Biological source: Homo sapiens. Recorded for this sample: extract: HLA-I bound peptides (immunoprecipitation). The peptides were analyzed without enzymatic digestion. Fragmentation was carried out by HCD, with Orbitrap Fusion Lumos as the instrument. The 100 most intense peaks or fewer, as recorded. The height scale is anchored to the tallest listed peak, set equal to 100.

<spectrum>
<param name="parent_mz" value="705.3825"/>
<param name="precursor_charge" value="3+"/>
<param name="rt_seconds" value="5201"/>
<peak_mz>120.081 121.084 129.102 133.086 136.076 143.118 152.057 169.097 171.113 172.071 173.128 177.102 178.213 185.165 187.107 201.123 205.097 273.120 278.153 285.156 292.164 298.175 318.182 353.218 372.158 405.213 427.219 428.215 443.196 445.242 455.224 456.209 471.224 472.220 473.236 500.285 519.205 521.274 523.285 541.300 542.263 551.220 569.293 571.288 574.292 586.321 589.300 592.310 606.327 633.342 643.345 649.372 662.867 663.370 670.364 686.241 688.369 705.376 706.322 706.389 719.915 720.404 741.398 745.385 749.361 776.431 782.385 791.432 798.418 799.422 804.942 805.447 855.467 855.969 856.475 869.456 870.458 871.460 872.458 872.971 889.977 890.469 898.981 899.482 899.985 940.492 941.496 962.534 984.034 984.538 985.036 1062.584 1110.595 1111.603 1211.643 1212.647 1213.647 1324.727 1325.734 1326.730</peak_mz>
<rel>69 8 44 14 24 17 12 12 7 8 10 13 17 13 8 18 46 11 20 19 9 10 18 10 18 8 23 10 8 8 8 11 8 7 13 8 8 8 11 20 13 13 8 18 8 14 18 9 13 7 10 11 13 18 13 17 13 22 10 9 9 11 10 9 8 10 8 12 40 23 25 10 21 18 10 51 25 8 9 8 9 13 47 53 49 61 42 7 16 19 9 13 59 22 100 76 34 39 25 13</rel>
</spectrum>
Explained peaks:
mz,ion
278.153,y(2) +KM
542.263,y(4) +TY
670.364,y(5) +K
741.398,y(6) +A
798.418,y(7) +G
869.456,y(8) +A
940.492,y(9) +A
1110.595,y(11) +GL
1211.643,y(12) +T
606.327,y(12)++
1324.727,y(13) +I
662.867,y(13)++
776.431,y(15)++ +NL
804.942,y(16)++ +G
855.467,y(17)++ +T
898.981,y(18)++ +S
984.034,y(20)++ +GI
205.097,b(2) +FG
318.182,b(3) +I
405.213,b(4) +S
889.977,y(18)-H2O++
890.469,y(18)-NH3++
177.102,a(2)
705.376,parent+++
143.118,internal GI-CO
171.113,internal GI
172.071,internal GN
173.128,internal IS-CO
201.123,internal IS
273.120,internal TGN
285.156,internal GNL
292.164,internal YK
120.081,imm F
136.076,imm Y
121.084,imm F M+1
663.370,y(13)++ M+1
799.422,y(7) M+1
805.447,y(16)++ M+1
855.969,y(17)++ M+1
856.475,y(17)++ M+2
870.458,y(8) M+1
871.460,y(8) M+2
872.458,y(8) M+3
899.482,y(18)++ M+1
899.985,y(18)++ M+2
941.496,y(9) M+1
984.538,y(20)++ M+1
985.036,y(20)++ M+2
1111.603,y(11) M+1
1212.647,y(12) M+1
1213.647,y(12) M+2
1325.734,y(13) M+1
1326.730,y(13) M+2
Proposed peptide: FGISTGNLITGLAAGAKTYKM, probability 99%
PTMs: none
Monoisotopic mass: 2113.1242 Da
Precursor mass error: +0.7 ppm
Share of listed intensity explained: 71%
Species: Homo sapiens